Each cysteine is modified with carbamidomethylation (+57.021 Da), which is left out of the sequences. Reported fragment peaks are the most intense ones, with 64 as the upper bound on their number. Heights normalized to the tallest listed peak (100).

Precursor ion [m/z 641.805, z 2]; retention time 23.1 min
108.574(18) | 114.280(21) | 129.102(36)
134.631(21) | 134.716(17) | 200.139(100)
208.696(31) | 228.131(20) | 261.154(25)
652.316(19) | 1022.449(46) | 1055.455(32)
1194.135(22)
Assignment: NLSYGRDTDNK
Estimated probability: 0.60
Precursor neutral mass: 1281.595 Da
Identified fragments: y2 +NK = 261.154, y9 = 1055.455, b2 +NL = 228.131, b9 = 1022.449, y1-H2O = 129.102, a2 = 200.139

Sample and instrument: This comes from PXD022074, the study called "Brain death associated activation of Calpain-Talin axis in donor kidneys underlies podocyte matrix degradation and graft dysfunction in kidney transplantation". Source species: Homo sapiens. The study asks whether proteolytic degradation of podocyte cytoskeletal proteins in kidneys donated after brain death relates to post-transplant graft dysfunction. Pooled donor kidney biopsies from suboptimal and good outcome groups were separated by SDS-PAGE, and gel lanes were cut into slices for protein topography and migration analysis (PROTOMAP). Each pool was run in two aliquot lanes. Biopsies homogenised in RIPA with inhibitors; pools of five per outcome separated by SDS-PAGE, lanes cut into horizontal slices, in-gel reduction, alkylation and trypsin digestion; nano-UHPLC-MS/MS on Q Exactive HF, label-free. Sample details: run type: fraction series; material: kidney cortex biopsy, pooled; fraction: gel slice 07. Enzyme: trypsin. Run on Q Exactive HF.